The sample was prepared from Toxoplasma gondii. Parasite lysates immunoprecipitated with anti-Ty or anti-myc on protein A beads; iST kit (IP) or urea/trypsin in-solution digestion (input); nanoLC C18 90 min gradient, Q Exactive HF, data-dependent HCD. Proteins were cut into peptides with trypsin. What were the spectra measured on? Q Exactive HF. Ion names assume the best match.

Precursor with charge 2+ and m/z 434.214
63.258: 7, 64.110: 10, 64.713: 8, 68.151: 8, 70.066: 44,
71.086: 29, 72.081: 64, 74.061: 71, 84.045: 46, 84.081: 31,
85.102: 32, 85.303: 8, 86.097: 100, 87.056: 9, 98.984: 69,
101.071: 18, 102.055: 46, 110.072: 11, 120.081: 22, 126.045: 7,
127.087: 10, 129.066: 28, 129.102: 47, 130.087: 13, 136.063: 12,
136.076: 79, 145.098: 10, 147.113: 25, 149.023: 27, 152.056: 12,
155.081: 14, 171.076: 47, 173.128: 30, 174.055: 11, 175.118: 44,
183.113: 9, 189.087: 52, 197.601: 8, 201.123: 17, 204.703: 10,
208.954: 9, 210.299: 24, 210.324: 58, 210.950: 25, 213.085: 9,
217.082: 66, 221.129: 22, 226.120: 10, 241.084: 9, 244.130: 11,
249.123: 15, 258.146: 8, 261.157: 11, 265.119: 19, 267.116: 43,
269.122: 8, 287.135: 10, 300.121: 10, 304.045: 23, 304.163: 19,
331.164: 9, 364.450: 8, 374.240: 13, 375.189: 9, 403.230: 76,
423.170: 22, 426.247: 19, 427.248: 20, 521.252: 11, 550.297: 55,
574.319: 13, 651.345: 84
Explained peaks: 175.118 [y1], 304.163 [y2], 403.230 [y3], 550.297 [y4], 651.345 [y5], 217.082 [b2], 287.135 [y2-17], 300.121 [b3-18], 74.061 [a1], 189.087 [a2], 72.081 [imm. V], 84.045 [imm. E-18], 102.055 [imm. E], 120.081 [imm. F]
Interpretation: TDTFVER, 95%
Calculated mass: 866.4134 Da | Matched intensity: 35%